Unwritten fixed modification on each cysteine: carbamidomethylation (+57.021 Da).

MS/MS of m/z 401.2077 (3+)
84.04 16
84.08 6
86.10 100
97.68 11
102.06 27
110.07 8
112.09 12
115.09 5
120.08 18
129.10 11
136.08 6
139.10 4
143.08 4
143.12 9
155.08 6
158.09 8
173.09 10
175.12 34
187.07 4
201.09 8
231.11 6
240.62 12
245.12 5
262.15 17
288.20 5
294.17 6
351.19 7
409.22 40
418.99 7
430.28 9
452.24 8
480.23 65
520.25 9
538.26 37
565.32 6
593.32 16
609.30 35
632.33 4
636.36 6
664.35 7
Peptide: RHGELAEFSR (high, 99%)
PTMs: none
Chemical formula: C51H80N18O16
Monoisotopic mass: 1200.6000 Da
Bonds covered: 8 of 9
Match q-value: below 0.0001
Protein's organism: Leishmania tarentolae
Neutral mass: 1200.601 Da
Peak annotations: 86.10: immonium L/I; 480.23: b4; 409.22: y3; 538.26: y4; 609.30: y5; 175.12: y1; 102.06: immonium E; 120.08: immonium F; 262.15: y2; 84.04: immonium E-18; 593.32: b5; 112.09: immonium R-17; 240.62: b4(2+); 173.09: AE-28 internal; 520.25: y4-18; 110.07: immonium H; 452.24: a4; 158.09: y1-17; 201.09: AE internal; 351.19: b3; 664.35: b6; 294.17: b2; 636.36: a6; 565.32: a5; 245.12: y2-17; 187.07: GE internal

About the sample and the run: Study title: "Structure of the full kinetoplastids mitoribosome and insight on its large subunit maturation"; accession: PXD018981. The study's record names Leishmania tarentolae and Trypanosoma cruzi cruzi. The enzyme used for digestion was trypsin. MS/MS on Q Exactive, fragmentation by HCD.